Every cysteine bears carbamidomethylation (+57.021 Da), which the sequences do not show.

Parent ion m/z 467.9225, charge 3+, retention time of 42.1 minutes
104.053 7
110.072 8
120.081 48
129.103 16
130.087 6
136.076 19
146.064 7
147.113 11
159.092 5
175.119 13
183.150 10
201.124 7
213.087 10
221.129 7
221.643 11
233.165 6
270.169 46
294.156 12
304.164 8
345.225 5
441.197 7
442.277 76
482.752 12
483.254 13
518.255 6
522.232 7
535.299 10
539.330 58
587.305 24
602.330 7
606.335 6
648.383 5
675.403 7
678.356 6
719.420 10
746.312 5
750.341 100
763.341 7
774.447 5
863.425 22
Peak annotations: y1 at 175.119; y3 at 345.225; y4 at 442.277; y4²⁺ at 221.643; y5 at 539.330; y5²⁺ at 270.169; b4 at 522.232; b6 at 750.341; b7 at 863.425; internal-SL at 201.124; imm(Y) at 136.076
Possible identities:
#1 YRDSLDLPPIGR [near certain]
Chemical formula: C62H100N18O19
Share of listed intensity explained: 56%
Cleavages seen: 6 of 11
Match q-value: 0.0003
Precursor neutral mass: 1400.746 Da
Peptide ends: one end was not made by the enzyme
Residues the ladder does not order: Y1-S4, L5-D6, I10-G11

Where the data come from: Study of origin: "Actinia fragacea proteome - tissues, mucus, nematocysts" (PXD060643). Material from Actinia fragacea was analysed. Digestion of the proteins employed trypsin. MS instrument: Q Exactive HF | fragmentation: HCD.